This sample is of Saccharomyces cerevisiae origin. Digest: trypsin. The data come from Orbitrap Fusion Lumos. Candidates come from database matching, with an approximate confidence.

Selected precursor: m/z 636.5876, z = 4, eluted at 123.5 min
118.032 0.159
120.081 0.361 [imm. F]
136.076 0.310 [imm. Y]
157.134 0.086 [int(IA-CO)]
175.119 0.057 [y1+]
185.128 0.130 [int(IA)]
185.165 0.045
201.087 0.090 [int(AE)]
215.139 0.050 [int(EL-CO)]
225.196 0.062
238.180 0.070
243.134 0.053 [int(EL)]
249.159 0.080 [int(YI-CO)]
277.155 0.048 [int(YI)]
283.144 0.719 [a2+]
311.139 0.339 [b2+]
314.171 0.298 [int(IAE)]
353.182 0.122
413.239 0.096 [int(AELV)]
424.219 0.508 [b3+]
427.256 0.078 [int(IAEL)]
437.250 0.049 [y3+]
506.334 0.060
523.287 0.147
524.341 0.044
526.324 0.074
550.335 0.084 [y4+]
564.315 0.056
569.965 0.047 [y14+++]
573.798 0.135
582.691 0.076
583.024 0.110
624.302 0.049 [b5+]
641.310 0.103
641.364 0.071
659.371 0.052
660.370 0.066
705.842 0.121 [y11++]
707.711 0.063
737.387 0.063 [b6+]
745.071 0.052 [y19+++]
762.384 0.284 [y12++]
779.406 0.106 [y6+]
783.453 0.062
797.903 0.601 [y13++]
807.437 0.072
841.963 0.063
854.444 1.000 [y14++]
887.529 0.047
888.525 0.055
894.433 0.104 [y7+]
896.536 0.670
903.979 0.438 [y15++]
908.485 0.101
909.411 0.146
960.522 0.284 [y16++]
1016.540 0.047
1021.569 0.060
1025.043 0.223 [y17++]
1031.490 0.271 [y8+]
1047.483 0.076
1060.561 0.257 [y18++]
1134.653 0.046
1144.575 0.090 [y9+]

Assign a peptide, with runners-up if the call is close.
FYIAELVLALEHLHDNDIVYR [very high, 99%]

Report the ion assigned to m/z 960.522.
For m/z 960.522, the assignment is y16++: the last 16 residues (LVLALEHLHDNDIVYR), charge 2+.

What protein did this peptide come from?
Serine/threonine-protein kinase SCH9 (SCH9, P11792), residues 517 to 537.